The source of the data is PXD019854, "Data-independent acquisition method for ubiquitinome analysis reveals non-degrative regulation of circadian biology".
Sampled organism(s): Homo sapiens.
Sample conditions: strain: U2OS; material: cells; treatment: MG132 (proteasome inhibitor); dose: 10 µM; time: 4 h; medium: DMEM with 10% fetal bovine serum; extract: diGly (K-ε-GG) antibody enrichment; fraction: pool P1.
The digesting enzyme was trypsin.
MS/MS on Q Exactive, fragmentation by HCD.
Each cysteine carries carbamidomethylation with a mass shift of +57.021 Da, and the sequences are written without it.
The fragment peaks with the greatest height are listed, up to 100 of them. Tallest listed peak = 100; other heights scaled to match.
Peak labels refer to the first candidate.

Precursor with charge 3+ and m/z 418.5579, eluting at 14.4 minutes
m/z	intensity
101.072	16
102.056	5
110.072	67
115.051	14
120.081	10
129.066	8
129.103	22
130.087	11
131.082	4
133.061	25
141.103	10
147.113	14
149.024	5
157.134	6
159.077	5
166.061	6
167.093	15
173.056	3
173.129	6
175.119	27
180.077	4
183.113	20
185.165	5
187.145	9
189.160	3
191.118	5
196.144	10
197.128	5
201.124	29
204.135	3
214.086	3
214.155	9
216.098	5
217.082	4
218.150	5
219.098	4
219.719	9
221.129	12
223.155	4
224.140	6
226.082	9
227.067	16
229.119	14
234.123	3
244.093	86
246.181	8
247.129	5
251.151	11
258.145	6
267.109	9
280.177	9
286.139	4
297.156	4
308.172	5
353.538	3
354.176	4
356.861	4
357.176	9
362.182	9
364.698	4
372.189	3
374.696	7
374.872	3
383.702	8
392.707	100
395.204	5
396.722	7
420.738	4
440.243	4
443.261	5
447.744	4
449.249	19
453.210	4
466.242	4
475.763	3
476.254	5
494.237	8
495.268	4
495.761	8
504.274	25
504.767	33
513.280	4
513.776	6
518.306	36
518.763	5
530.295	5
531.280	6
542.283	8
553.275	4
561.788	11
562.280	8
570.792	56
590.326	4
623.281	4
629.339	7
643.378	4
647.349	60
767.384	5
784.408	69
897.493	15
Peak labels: 175.12: y1; 518.31: y3; 647.35: y4; 784.41: y5; 392.71: y5++; 897.49: y6; 449.25: y6++; 513.28: y7++; 570.79: y8++; 229.12: b2; 357.18: b3; 629.34: y4-H2O; 767.38: y5-NH3; 383.70: y5-H2O++; 440.24: y6-H2O++; 504.27: y7-H2O++; 504.77: y7-NH3++; 561.79: y8-H2O++; 562.28: y8-NH3++; 201.12: a2; 216.10: internal DQ-CO; 223.16: internal IH-CO; 244.09: internal DQ; 251.15: internal IH; 267.11: internal HE; 494.24: internal DQIH; 101.07: immonium Q; 102.06: immonium E; 110.07: immonium H
Sequence: LDQIHETK[+114.0429]R
Conf.: 99%
Other contenders: none
Mods: a diglycine remnant of ubiquitin on K8; Molecular formula: C52H88N18O18; Calculated monoisotopic mass: 1252.6524 Da; Precursor mass error: -0.4 ppm; Intensity explained: 61%; Cleavages seen: 7 of 8; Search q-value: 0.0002; Organism: Homo sapiens; Precursor neutral mass: 1252.652 Da; Residues whose order the peaks leave open: T7-K8